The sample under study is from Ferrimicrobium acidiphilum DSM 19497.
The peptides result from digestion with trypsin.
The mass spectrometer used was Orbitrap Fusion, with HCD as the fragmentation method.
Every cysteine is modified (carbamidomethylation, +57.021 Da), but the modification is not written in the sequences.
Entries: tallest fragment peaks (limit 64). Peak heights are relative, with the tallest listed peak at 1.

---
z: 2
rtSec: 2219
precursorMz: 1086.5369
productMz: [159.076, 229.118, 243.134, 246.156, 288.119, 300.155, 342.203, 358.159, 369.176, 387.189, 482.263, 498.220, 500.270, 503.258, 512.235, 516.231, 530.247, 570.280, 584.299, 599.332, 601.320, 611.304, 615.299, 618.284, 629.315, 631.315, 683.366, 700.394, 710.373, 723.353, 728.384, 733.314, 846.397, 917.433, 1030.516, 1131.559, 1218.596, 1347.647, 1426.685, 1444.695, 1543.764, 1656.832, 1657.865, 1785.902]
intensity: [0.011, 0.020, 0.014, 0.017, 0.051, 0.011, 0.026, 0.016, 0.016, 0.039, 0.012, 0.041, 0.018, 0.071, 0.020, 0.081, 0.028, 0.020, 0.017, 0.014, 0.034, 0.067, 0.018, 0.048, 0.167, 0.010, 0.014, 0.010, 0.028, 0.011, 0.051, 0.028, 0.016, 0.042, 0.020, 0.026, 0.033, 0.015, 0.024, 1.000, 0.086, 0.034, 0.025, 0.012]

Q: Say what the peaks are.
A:
159.08 → b2
229.12 → internal EV
243.13 → internal EL
246.16 → y2
288.12 → b3
300.16 → internal AEV
342.20 → internal VEL
358.16 → internal EVE
369.18 → b4-H2O
387.19 → b4
498.22 → b5-H2O
503.26 → y5
516.23 → b5
601.32 → a6
611.30 → b6-H2O
618.28 → y6
629.32 → b6
710.37 → b7-H2O
728.38 → b7
733.31 → y7
846.40 → y8
917.43 → y9
1030.52 → y10
1131.56 → y11
1218.60 → y12
1347.65 → y13
1426.69 → y14-H2O
1444.70 → y14
1543.76 → y15
1656.83 → y16
1785.90 → y17

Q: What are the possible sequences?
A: SAEVELVPQ(deam)STLAIDDAGEAR
Probability: 0.99